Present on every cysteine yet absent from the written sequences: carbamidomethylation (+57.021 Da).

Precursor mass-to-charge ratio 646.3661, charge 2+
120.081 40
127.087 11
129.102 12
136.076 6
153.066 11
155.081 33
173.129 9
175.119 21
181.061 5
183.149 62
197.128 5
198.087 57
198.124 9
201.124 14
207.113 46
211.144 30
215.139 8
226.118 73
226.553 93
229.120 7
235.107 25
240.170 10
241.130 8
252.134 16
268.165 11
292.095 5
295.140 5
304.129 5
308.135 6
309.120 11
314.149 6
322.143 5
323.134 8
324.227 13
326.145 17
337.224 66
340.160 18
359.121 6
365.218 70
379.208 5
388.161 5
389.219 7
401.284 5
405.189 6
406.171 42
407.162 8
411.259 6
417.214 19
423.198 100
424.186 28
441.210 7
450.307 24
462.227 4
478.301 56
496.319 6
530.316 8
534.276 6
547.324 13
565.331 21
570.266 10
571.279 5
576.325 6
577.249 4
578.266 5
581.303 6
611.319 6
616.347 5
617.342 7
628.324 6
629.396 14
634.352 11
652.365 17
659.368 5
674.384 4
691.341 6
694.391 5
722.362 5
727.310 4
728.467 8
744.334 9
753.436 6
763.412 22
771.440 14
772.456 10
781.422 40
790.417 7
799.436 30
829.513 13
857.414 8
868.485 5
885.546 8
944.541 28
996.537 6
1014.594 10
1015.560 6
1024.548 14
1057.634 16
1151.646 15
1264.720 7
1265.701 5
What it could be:
1. SFLDTVVELIR	90%
Elemental formula: C59H98N14O18
Monoisotopic mass: 1290.7184 Da
Cleavages seen: 7 of 10
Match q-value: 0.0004
Protein: Xaa-Pro aminopeptidase (Ferpe_0658, H9UB94)
Protein positions: 84-94
Species: Fervidobacterium pennivorans
Precursor neutral mass: 1290.718 Da
Peaks accounted for:
| m/z | ion |
|---|---|
| 207.113 | a2 |
| 120.081 | immonium F |
| 944.541 | y8 |
| 235.107 | b2 |
| 175.119 | y1 |
| 1057.634 | y9 |
| 629.396 | y5 |
| 829.513 | y7 |
| 728.467 | y6 |
| 401.284 | y3 |

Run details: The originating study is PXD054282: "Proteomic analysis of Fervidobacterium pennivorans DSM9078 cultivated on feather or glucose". The biological source of the sample is Fervidobacterium pennivorans DSM 9078. Recorded for this sample: strain: DSM 9078; genome: CP003260. The peptides come from proteins digested with trypsin. Measurements were performed with Orbitrap Exploris 480 as the instrument.